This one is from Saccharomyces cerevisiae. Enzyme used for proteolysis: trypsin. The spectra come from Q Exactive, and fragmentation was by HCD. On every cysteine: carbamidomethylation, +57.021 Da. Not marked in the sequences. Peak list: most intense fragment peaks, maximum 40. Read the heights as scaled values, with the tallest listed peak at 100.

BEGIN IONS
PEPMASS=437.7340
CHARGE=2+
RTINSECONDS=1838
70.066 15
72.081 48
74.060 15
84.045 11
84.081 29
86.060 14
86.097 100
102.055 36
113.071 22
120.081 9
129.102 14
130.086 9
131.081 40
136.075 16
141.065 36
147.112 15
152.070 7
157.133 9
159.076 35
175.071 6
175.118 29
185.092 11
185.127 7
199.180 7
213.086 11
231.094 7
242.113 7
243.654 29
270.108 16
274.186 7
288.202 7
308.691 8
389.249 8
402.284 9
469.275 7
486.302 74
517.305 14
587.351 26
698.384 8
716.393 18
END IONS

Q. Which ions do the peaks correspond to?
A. 70.07 is Imm-P, 74.06 is Imm-T, 84.05 is Imm-E-H2O, 86.10 is Imm-L/I, 102.06 is Imm-E, 131.08 is a2, 141.07 is b2-H2O, 159.08 is b2, 175.12 is y1, 243.65 is y4 2+, 270.11 is b3-H2O, 288.20 is y2, 389.25 is y3, 469.28 is y4-NH3, 486.30 is y4, 587.35 is y5, 698.38 is y6-H2O, 716.39 is y6

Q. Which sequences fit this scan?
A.
1. GTETPTLR (0.99)

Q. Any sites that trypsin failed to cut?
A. No site was missed.